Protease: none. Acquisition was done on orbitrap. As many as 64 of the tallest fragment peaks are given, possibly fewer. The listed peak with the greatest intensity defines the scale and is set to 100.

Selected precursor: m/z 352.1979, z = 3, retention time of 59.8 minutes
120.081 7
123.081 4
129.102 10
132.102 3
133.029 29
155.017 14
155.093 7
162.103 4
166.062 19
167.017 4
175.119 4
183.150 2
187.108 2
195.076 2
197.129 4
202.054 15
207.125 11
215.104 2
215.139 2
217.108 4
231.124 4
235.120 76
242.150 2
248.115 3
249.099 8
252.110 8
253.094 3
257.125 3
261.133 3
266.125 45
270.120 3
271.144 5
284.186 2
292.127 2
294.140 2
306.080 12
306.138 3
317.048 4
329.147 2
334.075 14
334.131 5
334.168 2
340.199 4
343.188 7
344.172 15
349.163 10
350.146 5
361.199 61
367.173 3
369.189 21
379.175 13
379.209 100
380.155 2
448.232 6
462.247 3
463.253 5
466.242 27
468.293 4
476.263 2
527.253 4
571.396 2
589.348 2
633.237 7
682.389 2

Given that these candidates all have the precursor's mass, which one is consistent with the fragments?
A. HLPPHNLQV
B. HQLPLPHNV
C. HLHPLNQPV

Which one? B, HQLPLPHNV. Matches (b and y ions) = 0 for A, 6 for B and 1 for C.

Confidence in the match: 0.99
Assigned peaks: internal PH-CO (207.125); y2-NH3 (215.104); internal PH (235.120); internal QL (242.150); b2-H2O (248.115); b2-NH3 (249.099); internal HN (252.110); b2 (266.125); internal PHN (349.163); b3-H2O (361.199); y3 (369.189); b3 (379.209); y4-H2O (448.232); internal LPHN (462.247); y4 (466.242); b4 (476.263); b5 (589.348)